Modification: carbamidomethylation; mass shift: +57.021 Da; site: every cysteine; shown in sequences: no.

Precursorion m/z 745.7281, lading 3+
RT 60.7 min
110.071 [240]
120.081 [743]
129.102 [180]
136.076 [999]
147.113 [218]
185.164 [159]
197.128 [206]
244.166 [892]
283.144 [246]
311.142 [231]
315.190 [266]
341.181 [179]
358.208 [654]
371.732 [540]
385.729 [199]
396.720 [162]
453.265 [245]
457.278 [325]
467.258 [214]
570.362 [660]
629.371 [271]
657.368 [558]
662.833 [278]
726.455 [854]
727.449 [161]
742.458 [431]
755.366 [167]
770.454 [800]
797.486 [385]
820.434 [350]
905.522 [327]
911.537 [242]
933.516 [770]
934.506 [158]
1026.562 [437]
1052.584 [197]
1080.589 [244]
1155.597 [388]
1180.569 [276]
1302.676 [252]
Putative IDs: {"RKDGTVIYFEDNAGVIVNPK": "near certain"}
Mods: none
Elemental formula: C100H159N27O31
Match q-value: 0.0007
Assigned peaks:
  120.081 imm F
  129.102 y1-18
  136.076 imm Y
  147.113 y1
  244.166 y2
  283.144 int(YF-28)
  311.142 int(YF)
  341.181 y3-17
  358.208 y3
  385.729 b7^2
  457.278 y4
  467.258 b8^2
  570.362 y5
  629.371 a6
  657.368 b6
  662.833 b11^2
  726.455 y7
  742.458 a7
  755.366 b13^2
  770.454 b7
  797.486 y8
  905.522 a8
  911.537 y9
  933.516 b8
  1026.562 y10
  1052.584 a9
  1080.589 b9
  1155.597 y11
  1302.676 y12

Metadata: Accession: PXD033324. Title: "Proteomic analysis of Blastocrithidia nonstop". Proteomic analysis of the trypanosomatid Blastocrithidia nonstop (strain p57), which uses an unusual genetic code, was carried out to confirm that in-frame stop codons are translated. there are no comparison groups. Cell pellets lysed in SDT buffer, FASP digestion with trypsin; nanoLC on C18 (100 min gradient) coupled to an Orbitrap Elite, data-dependent top 10 HCD MS/MS. Conditions of this sample: organism: Blastocrithidia nonstop; strain: p57; material: cells; extract: tryptic peptides (FASP). The protease used was trypsin. MS instrument: LTQ Orbitrap Elite | fragmentation: HCD.